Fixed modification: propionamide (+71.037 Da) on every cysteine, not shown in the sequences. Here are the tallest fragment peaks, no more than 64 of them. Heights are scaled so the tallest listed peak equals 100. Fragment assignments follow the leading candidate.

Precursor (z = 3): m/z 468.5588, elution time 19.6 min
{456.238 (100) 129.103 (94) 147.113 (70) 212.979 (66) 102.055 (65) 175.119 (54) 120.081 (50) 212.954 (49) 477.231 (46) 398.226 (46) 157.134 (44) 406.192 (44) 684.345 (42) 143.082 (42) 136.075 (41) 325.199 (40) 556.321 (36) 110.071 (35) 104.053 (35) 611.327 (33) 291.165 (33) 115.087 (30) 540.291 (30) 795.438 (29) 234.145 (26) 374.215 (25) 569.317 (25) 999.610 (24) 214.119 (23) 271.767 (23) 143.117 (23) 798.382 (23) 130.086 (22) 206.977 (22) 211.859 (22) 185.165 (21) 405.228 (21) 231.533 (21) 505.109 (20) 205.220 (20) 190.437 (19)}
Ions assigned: 102.055 [imm(E)], 104.053 [imm(M)], 129.103 [y1-H2O], 130.086 [y1-NH3], 147.113 [y1], 234.145 [y2], 291.165 [y3], 325.199 [b3], 406.192 [y4], 456.238 [b4], 477.231 [y5], 569.317 [b5], 684.345 [b6], 798.382 [b7]
Top hit: RPAMLDNEADGSK
Confidence: 99%
Mods: none; Precursor error: +2.5 ppm; Protein's organism: Bos taurus

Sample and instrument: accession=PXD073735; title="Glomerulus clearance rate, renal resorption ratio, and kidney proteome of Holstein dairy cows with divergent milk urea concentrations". Taxon: Bos taurus. Conditions of this sample: strain: German Holstein; material: kidney cortex and medulla; medium: total mixed ration, 15% crude protein. Proteins were subjected to digestion with trypsin. Instrument used: Q Exactive HF.